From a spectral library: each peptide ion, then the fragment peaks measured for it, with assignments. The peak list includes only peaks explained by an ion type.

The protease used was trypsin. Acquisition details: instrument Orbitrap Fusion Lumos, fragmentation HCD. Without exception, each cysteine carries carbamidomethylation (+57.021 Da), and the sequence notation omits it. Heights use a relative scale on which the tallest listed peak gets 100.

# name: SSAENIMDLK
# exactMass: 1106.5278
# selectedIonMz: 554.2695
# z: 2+
|M/Z|RA|ion|
|-----|-----|-----|
|129.102|21|y1-H2O+|
|130.086|15|y1-NH3+|
|131.081|15|internal SA-CO|
|147.076|47|a2+|
|147.112|33|y1+|
|157.060|34|b2-H2O+|
|159.076|10|internal SA|
|173.092|21|internal AE-CO|
|175.071|41|b2+|
|201.086|27|internal AE|
|228.097|41|b3-H2O+|
|260.196|48|y2+|
|315.129|13|internal AEN|
|375.223|27|y3+|
|472.166|12|b5-NH3+|
|474.200|12|internal NIMD|
|506.263|54|y4+|
|545.265|11|p-H2O++|
|619.347|26|y5+|
|733.390|85|y6+|
|844.423|12|y7-H2O+|
|862.432|80|y7+|
|933.469|100|y8+|
|1020.500|14|y9+|
//
Reliability: very high